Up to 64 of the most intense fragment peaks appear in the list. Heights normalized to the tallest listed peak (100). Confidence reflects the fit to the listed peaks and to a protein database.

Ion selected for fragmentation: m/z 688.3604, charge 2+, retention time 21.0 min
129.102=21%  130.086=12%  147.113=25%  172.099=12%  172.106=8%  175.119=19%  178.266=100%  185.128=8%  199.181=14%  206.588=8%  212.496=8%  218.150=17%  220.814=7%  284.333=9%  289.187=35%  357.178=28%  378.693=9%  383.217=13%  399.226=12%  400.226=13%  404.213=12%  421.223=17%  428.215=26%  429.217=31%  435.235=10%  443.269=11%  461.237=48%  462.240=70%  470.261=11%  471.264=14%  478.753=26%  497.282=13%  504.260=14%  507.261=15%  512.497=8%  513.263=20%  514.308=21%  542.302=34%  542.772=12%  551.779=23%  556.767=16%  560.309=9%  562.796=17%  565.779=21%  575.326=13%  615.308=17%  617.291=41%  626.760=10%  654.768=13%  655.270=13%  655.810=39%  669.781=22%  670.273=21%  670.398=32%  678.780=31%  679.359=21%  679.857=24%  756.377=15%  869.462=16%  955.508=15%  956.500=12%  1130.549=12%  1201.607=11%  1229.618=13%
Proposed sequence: YTRPTHLSC(+71.04)VK (fairly high)
Calculated monoisotopic mass: 1374.7078 Da
Neutral mass: 1374.706 Da
Annotated peaks:
129.102=21%[y1-H2O]  130.086=12%[y1-NH3]  147.113=25%[y1]  172.099=12%[?]  172.106=8%[?]  175.119=19%[?]  178.266=100%[?]  185.128=8%[?]  199.181=14%[?]  206.588=8%[?]  212.496=8%[?]  218.150=17%[?]  220.814=7%[?]  284.333=9%[?]  289.187=35%[?]  357.178=28%[?]  378.693=9%[b6++]  383.217=13%[?]  399.226=12%[?]  400.226=13%[?]  404.213=12%[?]  421.223=17%[b3]  428.215=26%[?]  429.217=31%[?]  435.235=10%[b7++]  443.269=11%[?]  461.237=48%[?]  462.240=70%[?]  470.261=11%[?]  471.264=14%[?]  478.753=26%[b8++]  497.282=13%[?]  504.260=14%[?]  507.261=15%[y4]  512.497=8%[?]  513.263=20%[?]  514.308=21%[?]  542.302=34%[?]  542.772=12%[?]  551.779=23%[?]  556.767=16%[b9-H2O++]  560.309=9%[?]  562.796=17%[?]  565.779=21%[b9++]  575.326=13%[?]  615.308=17%[b10++]  617.291=41%[?]  626.760=10%[?]  654.768=13%[?]  655.270=13%[?]  655.810=39%[?]  669.781=22%[?]  670.273=21%[?]  670.398=32%[?]  678.780=31%[?]  679.359=21%[precursor-H2O++]  679.857=24%[precursor-NH3++]  756.377=15%[b6]  869.462=16%[b7]  955.508=15%[y8]  956.500=12%[b8]  1130.549=12%[b9]  1201.607=11%[?]  1229.618=13%[b10]

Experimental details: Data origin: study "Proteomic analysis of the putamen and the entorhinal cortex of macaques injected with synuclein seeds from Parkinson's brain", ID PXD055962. The sample: organism: Papio (baboon). The peptides result from digestion with trypsin. Setup: Orbitrap Fusion Lumos, HCD.